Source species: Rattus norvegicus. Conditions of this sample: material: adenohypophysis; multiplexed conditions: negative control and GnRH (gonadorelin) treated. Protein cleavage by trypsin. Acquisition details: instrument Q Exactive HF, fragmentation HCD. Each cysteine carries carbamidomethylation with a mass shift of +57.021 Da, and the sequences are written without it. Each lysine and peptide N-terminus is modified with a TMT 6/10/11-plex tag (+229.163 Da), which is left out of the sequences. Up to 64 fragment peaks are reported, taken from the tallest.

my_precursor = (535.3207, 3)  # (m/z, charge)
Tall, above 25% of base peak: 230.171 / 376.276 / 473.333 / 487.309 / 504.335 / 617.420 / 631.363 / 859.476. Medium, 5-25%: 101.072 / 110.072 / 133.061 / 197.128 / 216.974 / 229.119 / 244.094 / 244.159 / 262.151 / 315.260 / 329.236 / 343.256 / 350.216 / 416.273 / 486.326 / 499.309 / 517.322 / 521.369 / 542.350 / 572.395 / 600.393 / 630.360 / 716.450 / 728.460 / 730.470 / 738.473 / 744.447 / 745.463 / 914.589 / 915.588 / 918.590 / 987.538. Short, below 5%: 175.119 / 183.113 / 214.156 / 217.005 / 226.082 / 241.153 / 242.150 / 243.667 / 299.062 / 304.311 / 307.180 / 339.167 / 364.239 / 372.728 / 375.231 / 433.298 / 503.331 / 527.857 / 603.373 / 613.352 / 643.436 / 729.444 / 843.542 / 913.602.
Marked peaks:
  376.276 y1+
  504.335 y2+
  617.420 y3+
  329.236 b1+
  416.273 b2+
  517.322 b3+
  631.363 b4+
  744.447 b5+
  859.476 b6+
  987.538 b7+
  486.326 y2-H2O+
  487.309 y2-NH3+
  244.159 y2-NH3++
  600.393 y3-NH3+
  728.460 y4-NH3+
  499.309 b3-H2O+
  613.352 b4-H2O+
  716.450 a5+
  214.156 internal QL-CO
  229.119 internal ID
  242.150 internal QL
  244.094 internal DQ
  101.072 immonium Q
  230.171 tag ion
Candidate: VSTNIDQLQK - confident, 99%
Mods: only the fixed ones
Elemental formula: C64[13C]8H124N16[15N]2O22
Calculated monoisotopic mass: 1602.9347 Da
Mass error: +3.5 ppm
Bonds covered: 9 of 9
Taxon: Rattus norvegicus